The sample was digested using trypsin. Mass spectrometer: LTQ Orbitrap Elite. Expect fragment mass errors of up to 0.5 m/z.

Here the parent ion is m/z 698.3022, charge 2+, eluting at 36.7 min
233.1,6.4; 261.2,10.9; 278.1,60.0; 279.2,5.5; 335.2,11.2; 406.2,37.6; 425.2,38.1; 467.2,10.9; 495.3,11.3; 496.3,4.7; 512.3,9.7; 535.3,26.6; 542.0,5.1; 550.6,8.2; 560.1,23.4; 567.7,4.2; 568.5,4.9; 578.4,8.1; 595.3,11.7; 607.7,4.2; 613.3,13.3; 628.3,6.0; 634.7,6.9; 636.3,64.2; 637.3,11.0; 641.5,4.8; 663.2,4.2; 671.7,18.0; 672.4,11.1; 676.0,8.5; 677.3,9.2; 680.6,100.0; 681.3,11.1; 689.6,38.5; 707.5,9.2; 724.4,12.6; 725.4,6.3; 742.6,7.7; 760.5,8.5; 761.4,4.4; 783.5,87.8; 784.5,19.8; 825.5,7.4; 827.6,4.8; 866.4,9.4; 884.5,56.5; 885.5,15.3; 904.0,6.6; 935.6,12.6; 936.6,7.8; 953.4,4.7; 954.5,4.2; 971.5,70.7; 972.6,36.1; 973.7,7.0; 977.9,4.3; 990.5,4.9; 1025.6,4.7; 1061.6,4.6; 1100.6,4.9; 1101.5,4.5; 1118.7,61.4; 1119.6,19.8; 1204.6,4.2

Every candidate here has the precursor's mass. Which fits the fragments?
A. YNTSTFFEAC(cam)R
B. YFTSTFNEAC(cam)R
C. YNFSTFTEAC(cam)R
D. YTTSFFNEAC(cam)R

Answer: C

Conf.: 99%
Peaks accounted for: {"b(2)-17": 261.2, "b(2)": 278.1, "y(2)": 335.2, "y(3)": 406.2, "b(3)": 425.2, "b(4)-17": 495.3, "b(4)-17 13C": 496.3, "b(4)": 512.3, "y(4)": 535.3, "y(9)^2": 560.1, "b(5)-18": 595.3, "b(5)": 613.3, "y(5)": 636.3, "y(5) 13C": 637.3, "prec-18^2": 689.6, "b(6)": 760.5, "b(6) 13C": 761.4, "y(6)": 783.5, "y(6) 13C": 784.5, "y(7)-18": 866.4, "y(7)": 884.5, "y(7) 13C": 885.5, "y(8)-18": 953.4, "y(8)": 971.5, "y(8) 13C": 972.6, "b(8)": 990.5, "b(9)": 1061.6, "y(9)-18": 1100.6, "y(9)": 1118.7, "y(9) 13C": 1119.6, "b(10)-17": 1204.6}